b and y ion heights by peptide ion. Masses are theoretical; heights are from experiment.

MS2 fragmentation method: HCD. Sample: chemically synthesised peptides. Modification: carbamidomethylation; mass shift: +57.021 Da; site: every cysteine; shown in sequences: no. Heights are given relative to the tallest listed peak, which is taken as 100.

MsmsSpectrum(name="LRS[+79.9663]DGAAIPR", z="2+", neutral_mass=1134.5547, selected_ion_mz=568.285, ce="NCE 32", mz_values=np.array([175.119, 270.192, 272.172, 385.256, 437.191, 456.293, 511.743, 527.330, 552.218, 584.352, 609.239, 680.276, 699.378, 751.313, 864.398, 866.377, 961.450]), intensity_values=np.array([31, 24, 85, 15, 9, 20, 12, 10, 32, 100, 4, 14, 34, 30, 52, 13, 3]), ann=["y1", "b2", "y2", "y3", "b3", "y4", "y9^2", "y5", "b4", "y6", "b5", "b6", "y7", "b7", "b8", "y8", "b9"])

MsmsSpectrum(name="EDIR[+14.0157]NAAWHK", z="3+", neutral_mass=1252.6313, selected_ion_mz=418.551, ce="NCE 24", mz_values=np.array([147.113, 235.629, 245.077, 271.148, 284.172, 306.666, 357.182, 363.688, 448.746, 470.251, 505.288, 528.278, 541.288, 554.270, 562.802, 612.325, 642.321, 713.358, 726.368, 784.395, 970.474]), intensity_values=np.array([14, 9, 7, 16, 39, 18, 3, 3, 63, 94, 63, 1, 100, 24, 50, 18, 3, 4, 11, 1, 4]), ann=["y1", "y3^2", "b2", "y4^2", "y2", "y5^2", "b6^2", "y6^2", "y7^2", "y3", "y8^2", "b4", "y4", "b9^2", "y9^2", "y5", "b5", "b6", "y6", "b7", "b8"])

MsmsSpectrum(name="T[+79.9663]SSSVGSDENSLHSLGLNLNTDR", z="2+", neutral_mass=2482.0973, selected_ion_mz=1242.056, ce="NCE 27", mz_values=np.array([175.119, 290.146, 391.194, 505.237, 618.321, 732.363, 841.926, 845.448, 899.440, 902.469, 942.956, 971.467, 1015.553, 1021.001, 1064.517, 1102.585, 1108.033, 1151.549, 1239.644, 1352.728, 1381.527, 1439.760, 1553.803, 1682.846, 1941.926]), intensity_values=np.array([39, 7, 10, 21, 15, 33, 20, 17, 13, 73, 19, 59, 35, 34, 64, 100, 47, 90, 78, 13, 17, 19, 13, 13, 7]), ann=["y1", "y2", "y3", "y4", "y5", "y6", "y15^2", "y7", "y16^2", "y8", "y17^2", "y18^2", "y9", "y19^2", "y20^2", "y10", "y21^2", "y22^2", "y11", "y12", "b13", "y13", "y14", "y15", "y18"])

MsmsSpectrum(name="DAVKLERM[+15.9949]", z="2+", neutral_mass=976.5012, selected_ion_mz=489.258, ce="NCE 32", mz_values=np.array([166.053, 187.071, 286.140, 322.154, 346.692, 396.226, 406.735, 414.235, 431.744, 451.197, 527.319, 564.281, 656.361, 692.376, 791.444]), intensity_values=np.array([4, 60, 11, 8, 40, 22, 11, 4, 17, 28, 12, 100, 3, 89, 15]), ann=["y1", "b2", "b3", "y2", "y5^2", "y6^2", "b7^2", "b4", "y7^2", "y3", "b5", "y4", "b6", "y5", "y6"])

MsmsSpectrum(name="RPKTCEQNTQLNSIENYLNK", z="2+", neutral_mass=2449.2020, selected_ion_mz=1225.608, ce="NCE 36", mz_values=np.array([147.113, 254.161, 261.156, 374.240, 382.256, 483.304, 537.303, 622.296, 651.346, 678.838, 735.860, 772.377, 779.376, 780.389, 835.918, 900.436, 957.460, 980.505, 1014.479, 1038.992, 1115.526, 1243.585, 1356.669, 1470.712, 1557.744, 1670.828, 1799.870]), intensity_values=np.array([18, 24, 100, 43, 12, 7, 30, 30, 31, 14, 22, 31, 34, 27, 9, 39, 12, 7, 32, 9, 13, 33, 28, 24, 10, 8, 9]), ann=["y1", "b2", "y2", "y3", "b3", "b4", "y4", "b10^2", "y5", "b11^2", "b12^2", "b6", "b13^2", "y6", "b14^2", "b7", "b16^2", "y8", "b8", "b17^2", "b9", "b10", "b11", "b12", "b13", "b14", "b15"])

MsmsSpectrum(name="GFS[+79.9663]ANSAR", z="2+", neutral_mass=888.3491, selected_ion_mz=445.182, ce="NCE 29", mz_values=np.array([175.119, 205.097, 246.156, 333.188, 372.096, 447.231, 518.268, 685.266]), intensity_values=np.array([21, 21, 11, 49, 3, 100, 52, 32]), ann=["y1", "b2", "y2", "y3", "b3", "y4", "y5", "y6"])

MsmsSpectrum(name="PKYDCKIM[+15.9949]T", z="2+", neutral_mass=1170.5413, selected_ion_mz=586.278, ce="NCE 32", mz_values=np.array([120.066, 226.155, 267.101, 389.218, 453.231, 504.245, 508.280, 526.749, 537.752, 664.276, 668.311, 783.338, 792.371, 905.455, 946.401, 1074.496]), intensity_values=np.array([16, 100, 42, 31, 15, 33, 14, 14, 68, 17, 48, 31, 29, 29, 91, 25]), ann=["y1", "b2", "y2", "b3", "b7^2", "b4", "y4", "b8^2", "y8^2", "b5", "y5", "y6", "b6", "b7", "y7", "y8"])

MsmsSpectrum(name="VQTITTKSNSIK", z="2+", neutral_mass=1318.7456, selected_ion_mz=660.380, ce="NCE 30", mz_values=np.array([147.113, 228.134, 260.197, 329.182, 347.229, 442.266, 461.272, 487.269, 530.785, 548.304, 587.327, 772.456, 859.488, 973.531, 1060.563, 1173.647]), intensity_values=np.array([100, 22, 40, 12, 33, 4, 26, 4, 45, 55, 8, 17, 15, 20, 58, 31]), ann=["y1", "b2", "y2", "b3", "y3", "b4", "y4", "b9^2", "b10^2", "y5", "b11^2", "b7", "b8", "b9", "b10", "b11"])

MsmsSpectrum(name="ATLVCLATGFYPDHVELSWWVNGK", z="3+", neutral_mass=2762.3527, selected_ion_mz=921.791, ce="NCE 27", mz_values=np.array([147.113, 173.092, 204.134, 286.176, 318.177, 385.245, 417.246, 603.325, 658.359, 677.849, 729.396, 783.889, 789.404, 865.420, 876.436, 938.954, 967.465, 989.520, 1017.989, 1053.508, 1110.050, 1118.563, 1190.065, 1217.631, 1239.599, 1296.141, 1566.770, 1729.833]), intensity_values=np.array([6, 6, 6, 27, 12, 11, 7, 13, 6, 5, 8, 19, 6, 27, 11, 8, 55, 8, 64, 80, 40, 11, 100, 6, 35, 7, 18, 5]), ann=["y1", "b2", "y2", "b3", "y3", "b4", "y4", "y5", "b6", "y11^2", "b7", "y13^2", "y6", "y14^2", "y7", "y15^2", "y16^2", "y8", "y17^2", "y18^2", "y19^2", "y9", "y20^2", "y10", "y21^2", "y22^2", "y13", "y14"])

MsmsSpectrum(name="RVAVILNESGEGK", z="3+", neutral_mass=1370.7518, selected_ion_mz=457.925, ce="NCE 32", mz_values=np.array([147.113, 204.134, 327.214, 333.177, 390.198, 426.282, 477.230, 523.280, 539.366, 606.273, 608.333, 613.330, 652.450, 720.316, 766.493, 833.400]), intensity_values=np.array([6, 23, 10, 4, 16, 76, 32, 54, 100, 16, 68, 2, 19, 31, 8, 8]), ann=["y1", "y2", "b3", "y3", "y4", "b4", "y5", "y10^2", "b5", "y6", "y12^2", "b12^2", "b6", "y7", "b7", "y8"])